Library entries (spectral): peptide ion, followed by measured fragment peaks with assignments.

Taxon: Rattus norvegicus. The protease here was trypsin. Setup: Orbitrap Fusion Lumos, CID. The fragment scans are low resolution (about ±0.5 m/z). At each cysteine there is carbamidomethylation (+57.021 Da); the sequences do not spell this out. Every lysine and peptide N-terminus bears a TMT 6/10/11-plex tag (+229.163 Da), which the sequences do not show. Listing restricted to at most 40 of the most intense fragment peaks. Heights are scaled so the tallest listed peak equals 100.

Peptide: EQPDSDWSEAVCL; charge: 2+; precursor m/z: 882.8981
274.18[5%] y2-H2O,
292.20[22%] y2,
643.36[5%],
678.34[5%] y6,
687.80[18%],
737.35[50%],
771.86[10%],
792.23[8%],
800.31[7%],
812.48[6%],
817.43[33%],
821.82[5%],
828.36[7%],
829.08[5%],
836.29[11%],
846.59[9%],
848.82[6%],
850.93[12%],
852.11[6%],
852.97[9%],
853.77[7%],
855.93[21%],
856.95[7%],
860.91[6%],
862.10[29%],
864.67[29%],
865.42[9%],
866.24[10%],
867.33[6%],
869.13[9%],
870.75[20%],
873.71[9%] p-H2O++,
1080.22[5%],
1087.50[8%] b7,
1174.66[6%] b8,
1205.53[6%],
1303.63[14%] b9,
1374.71[18%] b10,
1473.71[100%] b11,
1474.60[6%] b11 isotope
Match confidence: 99%

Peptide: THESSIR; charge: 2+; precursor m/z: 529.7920
175.11[10%] y1,
176.15[6%],
230.17[10%],
331.24[13%] b1,
368.14[12%],
377.18[21%],
386.16[12%] b5++,
428.83[10%],
433.59[11%],
450.81[7%],
462.25[62%] y4,
468.34[14%] b2,
490.55[6%],
497.99[21%],
498.93[8%],
499.91[10%],
507.77[30%],
508.69[30%],
511.85[48%],
512.72[7%],
514.71[11%],
518.24[7%],
520.93[100%] p-H2O++,
523.85[16%],
591.29[10%] y5,
597.31[48%] b3,
715.07[7%],
716.13[9%],
728.37[22%] y6,
753.40[8%] b5-H2O,
771.29[14%] b5,
829.39[15%],
865.31[6%],
866.41[15%] b6-H2O,
883.49[9%],
884.44[25%] b6,
900.47[33%],
901.43[29%],
902.48[13%],
904.44[10%]
Match confidence: 98%

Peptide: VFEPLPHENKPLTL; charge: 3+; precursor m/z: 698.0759
418.39[8%],
443.24[9%] y4,
523.47[11%],
525.33[13%] b7++,
550.86[84%] b10+++,
589.89[20%] b8++,
591.03[9%],
605.32[49%] b3,
606.26[13%] b3 isotope,
611.49[7%],
620.96[26%] b12+++,
630.59[8%] y9-H2O++,
639.63[100%] y9++,
647.09[12%] b9++,
648.63[27%],
654.53[24%] b13+++,
666.41[8%],
676.61[8%],
677.71[8%],
682.55[15%],
685.75[8%],
686.69[15%],
689.32[8%],
692.32[19%] p-H2O+++,
736.11[7%],
744.37[26%] y11++,
745.02[21%],
787.56[8%] a5,
800.53[12%] y5,
811.68[9%],
815.44[70%] b5,
816.44[26%] b5 isotope,
817.46[7%],
825.65[53%] b10++,
835.27[8%],
914.59[19%] y6,
915.55[10%] y6 isotope,
968.12[17%],
1043.61[17%] y7,
1044.67[9%] y7 isotope
Match confidence: 99%